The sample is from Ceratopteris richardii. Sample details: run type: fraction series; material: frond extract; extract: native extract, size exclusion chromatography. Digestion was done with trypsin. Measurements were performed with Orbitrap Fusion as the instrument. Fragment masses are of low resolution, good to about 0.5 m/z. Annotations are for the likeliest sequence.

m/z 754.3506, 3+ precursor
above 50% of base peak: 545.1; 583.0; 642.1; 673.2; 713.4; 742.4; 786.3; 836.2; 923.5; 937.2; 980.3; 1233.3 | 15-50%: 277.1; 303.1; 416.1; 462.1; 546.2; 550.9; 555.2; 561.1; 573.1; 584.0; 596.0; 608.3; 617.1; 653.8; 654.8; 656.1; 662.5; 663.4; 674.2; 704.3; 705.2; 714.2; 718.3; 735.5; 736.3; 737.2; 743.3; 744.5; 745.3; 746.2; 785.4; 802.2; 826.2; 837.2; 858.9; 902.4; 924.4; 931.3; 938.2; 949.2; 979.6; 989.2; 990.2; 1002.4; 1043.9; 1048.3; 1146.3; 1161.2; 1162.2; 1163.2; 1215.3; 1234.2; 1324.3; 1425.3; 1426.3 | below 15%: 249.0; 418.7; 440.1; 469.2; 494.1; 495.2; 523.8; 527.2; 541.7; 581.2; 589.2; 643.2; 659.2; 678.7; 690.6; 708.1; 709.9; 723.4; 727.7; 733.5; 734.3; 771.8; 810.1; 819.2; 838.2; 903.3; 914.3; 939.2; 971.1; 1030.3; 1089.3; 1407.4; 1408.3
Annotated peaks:
303.1	y2
416.1	y3
545.1	y4
673.2	y5
836.2	y6
418.7	y6²⁺
937.2	y7
469.2	y7²⁺
1215.3	y9
608.3	y9²⁺
718.3	y11²⁺
810.1	y13²⁺
440.1	b5
642.1	b7
826.2	b9
989.2	b10
495.2	b10²⁺
523.8	b11²⁺
1161.2	b12
581.2	b12²⁺
1324.3	b13
713.4	b14²⁺
923.5	b17²⁺
980.3	b18²⁺
1043.9	b19²⁺
819.2	y6-NH3
653.8	b13-H2O²⁺
704.3	b14-H2O²⁺
914.3	b17-H2O²⁺
527.2	b6 or y4-H2O
858.9	b16²⁺ or y14-H2O²⁺
546.2	y4 isotope
643.2	b7 isotope
674.2	y5 isotope
837.2	y6 isotope
938.2	y7 isotope
1162.2	b12 isotope
Match: APASISDPSYGDYTYQELQR
Probability: 0.99
Mods: none | Chemical formula: C99H145N25O36 | From protein: NAD-dependent epimerase/dehydratase domain-containing protein (KP509_25G030000, A0A8T2RR85) | Location: 2-21 | Protein's organism: Ceratopteris richardii | Precursor neutral mass: 2260.030 Da